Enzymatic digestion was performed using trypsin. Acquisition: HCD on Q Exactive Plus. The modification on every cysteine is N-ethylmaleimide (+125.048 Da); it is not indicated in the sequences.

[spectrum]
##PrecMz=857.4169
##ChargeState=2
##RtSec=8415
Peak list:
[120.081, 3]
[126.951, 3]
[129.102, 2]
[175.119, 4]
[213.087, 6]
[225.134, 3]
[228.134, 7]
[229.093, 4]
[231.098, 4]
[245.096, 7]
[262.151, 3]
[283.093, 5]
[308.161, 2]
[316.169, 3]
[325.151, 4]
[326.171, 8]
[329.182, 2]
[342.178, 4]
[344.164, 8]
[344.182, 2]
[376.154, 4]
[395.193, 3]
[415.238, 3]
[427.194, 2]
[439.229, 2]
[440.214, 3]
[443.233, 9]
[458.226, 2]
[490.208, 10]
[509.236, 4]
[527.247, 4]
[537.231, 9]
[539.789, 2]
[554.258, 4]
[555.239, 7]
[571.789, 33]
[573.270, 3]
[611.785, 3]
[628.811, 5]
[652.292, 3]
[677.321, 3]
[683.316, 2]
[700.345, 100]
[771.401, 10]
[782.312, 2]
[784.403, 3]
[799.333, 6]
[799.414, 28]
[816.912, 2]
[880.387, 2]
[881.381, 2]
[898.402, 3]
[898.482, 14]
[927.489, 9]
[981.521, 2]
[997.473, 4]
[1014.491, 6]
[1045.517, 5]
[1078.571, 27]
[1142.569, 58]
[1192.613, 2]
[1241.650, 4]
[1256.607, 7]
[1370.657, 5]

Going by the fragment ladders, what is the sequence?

Charge 2+ and m/z 857.4169 put the neutral mass of the precursor at 1712.819 Da.

Reading the y ions from the C-terminus, with water plus a proton (19.018) as the start:
y1 175.119: +156.101 = R
y2 262.151: +87.032 = S
y3 490.208: +228.057 = C(+125.05)
y5 700.345: +210.137 = a mass that would fit L/I + P
y6 799.414: +99.069 = V
y7 898.482: +99.068 = V
y8 1045.517: +147.035 = M(+15.99)
y9 1142.569: +97.052 = P
y10 1256.607: +114.038 = N
y11 1370.657: +114.050 = N
MH+ - last y ion: 343.17 = an unassigned stretch

b ions read from the N-terminal end; the starting point is a proton (1.007):
b2 231.098: +230.091 = a mass that would fit E + T, or M + V
b3 344.182: +113.084 = L/I
b4 458.226: +114.044 = N
b ion 1014.491: +556.265 = an unassigned stretch

Putting the steps together: <230.091>LNNPM(+15.99)VV<210.137>CSR. This is not a full sequence. Any L could be I.

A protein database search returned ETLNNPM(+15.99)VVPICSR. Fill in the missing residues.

ET accounts for the 230.091 gap (calc. 230.090).
PI accounts for the 210.137 gap (calc. 210.137).
Whole peptide: calculated 1712.823 Da, measured 1712.819.

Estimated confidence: high, 99%
Peak labels:
  175.119 y_1+
  262.151 y_2+
  490.208 y_3+
  700.345 y_5+
  799.414 y_6+
  898.482 y_7+
  1045.517 y_8+
  1142.569 y_9+
  571.789 y_9++
  1256.607 y_10+
  628.811 y_10++
  1370.657 y_11+
  231.098 b_2+
  344.182 b_3+
  458.226 b_4+
  1014.491 b_9+
  683.316 y_5-NH3+
  981.521 y_8-CH4SO+
  1078.571 y_9-CH4SO+
  539.789 y_9-CH4SO++
  1192.613 y_10-CH4SO+
  677.321 y_11-NH3++
  213.087 b_2-H2O+
  326.171 b_3-H2O+
  440.214 b_4-H2O+
  554.258 b_5-H2O+
  555.239 b_5-NH3+
  652.292 b_6-NH3+
  799.333 b_7-NH3+
  898.402 b_8-NH3+
  997.473 b_9-NH3+
  228.134 int LN
  229.093 int NN
  245.096 int PM(+15.99)
  329.182 int TLN
  342.178 int LNN
  344.164 int PM(+15.99)V
  439.229 int LNNP
  443.233 int PM(+15.99)VV